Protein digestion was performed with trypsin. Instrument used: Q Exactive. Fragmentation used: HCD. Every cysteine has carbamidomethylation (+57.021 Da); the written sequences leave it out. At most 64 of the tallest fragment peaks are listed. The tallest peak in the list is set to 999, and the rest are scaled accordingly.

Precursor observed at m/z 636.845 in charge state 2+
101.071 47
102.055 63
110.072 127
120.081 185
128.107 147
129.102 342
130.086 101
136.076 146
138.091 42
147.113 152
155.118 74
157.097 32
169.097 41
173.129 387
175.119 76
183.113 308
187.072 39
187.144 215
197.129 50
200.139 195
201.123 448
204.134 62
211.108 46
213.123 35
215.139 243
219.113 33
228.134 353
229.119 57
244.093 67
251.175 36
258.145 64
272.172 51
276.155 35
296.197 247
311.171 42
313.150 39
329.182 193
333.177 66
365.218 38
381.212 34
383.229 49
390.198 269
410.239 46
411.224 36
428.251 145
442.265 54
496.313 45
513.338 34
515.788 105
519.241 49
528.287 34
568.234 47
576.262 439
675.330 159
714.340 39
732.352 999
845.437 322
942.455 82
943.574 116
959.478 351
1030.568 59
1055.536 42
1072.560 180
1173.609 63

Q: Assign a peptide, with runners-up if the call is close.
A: VTLNIGVGEGGEK (very high)

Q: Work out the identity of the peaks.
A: imm E (102.06), y1-H2O (129.10), y1-NH3 (130.09), y1 (147.11), internal-GV (157.10), a2 (173.13), b2-H2O (183.11), internal-GE (187.07), internal-TL-CO (187.14), internal-TL-H2O (197.13), internal-LN-CO (200.14), b2 (201.12), internal-TL (215.14), internal-LN (228.13), internal-GEG (244.09), y2-H2O (258.15), y2 (276.16), b3-H2O (296.20), internal-TLN-H2O (311.17), internal-TLN (329.18), y3 (333.18), y4 (390.20), b4-H2O (410.24), b4-NH3 (411.22), b4 (428.25), internal-TLNI (442.27), y5 (519.24), y6 (576.26), y7 (675.33), y8-H2O (714.34), y8 (732.35), y9 (845.44), y10-NH3 (942.46), y10 (959.48), y11-NH3 (1055.54), y11 (1072.56), y12 (1173.61)

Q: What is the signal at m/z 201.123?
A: You are looking at b2 at m/z 201.123, which corresponds to the first 2 residues (VT), charge 1+.

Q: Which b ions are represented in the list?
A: b2 and b4.